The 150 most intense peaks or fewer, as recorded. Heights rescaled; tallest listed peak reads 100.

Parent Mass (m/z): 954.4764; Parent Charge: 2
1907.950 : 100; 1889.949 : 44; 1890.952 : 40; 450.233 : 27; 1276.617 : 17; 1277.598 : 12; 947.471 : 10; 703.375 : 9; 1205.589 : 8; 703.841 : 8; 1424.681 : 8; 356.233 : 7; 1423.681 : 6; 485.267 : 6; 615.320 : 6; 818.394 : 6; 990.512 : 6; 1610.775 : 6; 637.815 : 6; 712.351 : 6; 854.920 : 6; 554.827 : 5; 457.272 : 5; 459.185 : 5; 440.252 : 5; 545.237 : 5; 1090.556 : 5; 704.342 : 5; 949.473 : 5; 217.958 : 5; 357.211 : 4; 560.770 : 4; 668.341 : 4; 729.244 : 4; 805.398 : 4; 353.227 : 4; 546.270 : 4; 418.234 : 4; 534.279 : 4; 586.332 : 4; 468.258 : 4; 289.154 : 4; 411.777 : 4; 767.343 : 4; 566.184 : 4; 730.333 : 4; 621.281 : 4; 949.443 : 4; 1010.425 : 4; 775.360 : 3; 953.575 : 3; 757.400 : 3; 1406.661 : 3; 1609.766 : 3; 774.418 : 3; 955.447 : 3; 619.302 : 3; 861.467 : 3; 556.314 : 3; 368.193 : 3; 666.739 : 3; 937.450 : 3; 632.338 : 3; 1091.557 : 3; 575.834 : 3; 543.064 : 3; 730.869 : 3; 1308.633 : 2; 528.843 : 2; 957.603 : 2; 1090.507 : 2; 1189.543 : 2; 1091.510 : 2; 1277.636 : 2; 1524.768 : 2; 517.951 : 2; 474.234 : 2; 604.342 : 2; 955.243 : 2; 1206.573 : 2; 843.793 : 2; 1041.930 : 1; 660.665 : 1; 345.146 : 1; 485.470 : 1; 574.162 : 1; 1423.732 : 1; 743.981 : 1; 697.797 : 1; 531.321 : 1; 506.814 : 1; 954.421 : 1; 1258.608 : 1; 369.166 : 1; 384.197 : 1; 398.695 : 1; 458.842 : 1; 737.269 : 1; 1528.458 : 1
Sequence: QAVSVFADTQSNEIKDR
Match confidence: very high
PTMs: none; Molecular formula: C80H130N24O30; Monoisotopic mass: 1906.9385 Da; Error: -0.1 ppm; Share of listed intensity explained: 43%; Bonds covered: 9 of 16; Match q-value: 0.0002; Precursor neutral mass: 1906.938 Da; Order not fixed by the main ion series: Q1-A2, S4-V5, T9-S11, N12-E13, K15-R17
Peak annotations: 418.234 y3+, 531.321 y4+, 774.418 y6+, 1090.556 y9+, 1205.589 y10+, 1276.617 y11+, 1423.681 y12+, 712.351 y12++, 1609.766 y14+, 805.398 y14++, 854.920 y15++, 485.267 b5+, 632.338 b6+, 703.375 b7+, 818.394 b8+, 1258.608 y11-H2O+, 1406.661 y12-NH3+, 703.841 y12-NH3++, 368.193 b4-H2O+, 615.320 b6-NH3+, 604.342 a6+, 1907.950 precursor+, 357.211 int IKD, 459.185 int QSNE, 704.342 y12-NH3++ isotope, 1091.557 y9+ isotope, 1424.681 y12+ isotope, 1610.775 y14+ isotope

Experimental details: In terms of species, the sample is from Nicotiana benthamiana. Agroinfiltrated leaves; biotin 200 µM for 6 h; RIPA lysis, desalting, streptavidin bead enrichment, on-bead trypsin digestion; nanoElute 2 with timsTOF Pro 2, DDA. Anti-Flag immunoprecipitation runs on Q Exactive Plus. The peptides result from digestion with trypsin.